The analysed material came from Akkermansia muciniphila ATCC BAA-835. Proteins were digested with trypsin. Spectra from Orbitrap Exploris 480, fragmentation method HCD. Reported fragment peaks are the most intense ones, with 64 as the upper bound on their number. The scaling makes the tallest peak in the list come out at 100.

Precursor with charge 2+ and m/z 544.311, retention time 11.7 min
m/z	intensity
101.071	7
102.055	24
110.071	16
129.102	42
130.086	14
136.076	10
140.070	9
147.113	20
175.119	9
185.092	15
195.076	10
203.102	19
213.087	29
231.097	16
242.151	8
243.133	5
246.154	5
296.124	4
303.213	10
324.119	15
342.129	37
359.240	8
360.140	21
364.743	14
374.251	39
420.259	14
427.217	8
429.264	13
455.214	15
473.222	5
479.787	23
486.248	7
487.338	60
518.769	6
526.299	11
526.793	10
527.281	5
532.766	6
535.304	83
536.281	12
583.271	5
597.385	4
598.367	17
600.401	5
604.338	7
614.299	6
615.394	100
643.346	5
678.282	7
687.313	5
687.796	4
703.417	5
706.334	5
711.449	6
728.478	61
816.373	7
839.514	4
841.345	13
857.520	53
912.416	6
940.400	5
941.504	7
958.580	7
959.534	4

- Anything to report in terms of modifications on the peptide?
  The answer is no.

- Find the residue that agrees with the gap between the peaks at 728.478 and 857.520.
  They sit 129.042 apart, and that matches glutamate (E) (residue mass 129.043).

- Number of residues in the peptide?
  Number of residues: 9.

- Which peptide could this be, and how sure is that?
  1. ETELQIARK	0.99

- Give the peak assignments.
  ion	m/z
immonium Q	101.071
a1	102.055
y1-H2O	129.102
y1-NH3	130.086
y1	147.113
a2	203.102
b2-H2O	213.087
b2	231.097
internal-LQ	242.151
internal-EL	243.133
y2	303.213
b3-H2O	342.129
b3	360.140
y6 2+	364.743
y3	374.251
y7-H2O 2+	420.259
y7 2+	429.264
b4-H2O	455.214
b4	473.222
y8 2+	479.787
y4	487.338
precursor-H2O 2+	535.304
b5-H2O	583.271
y5-NH3	598.367
y5	615.394
y6-NH3	711.449
y6	728.478
y7-H2O	839.514
y7	857.520
b8	941.504

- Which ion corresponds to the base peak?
  Assignment for m/z 615.394: y5, i.e. the last 5 residues (QIARK), charge 1+.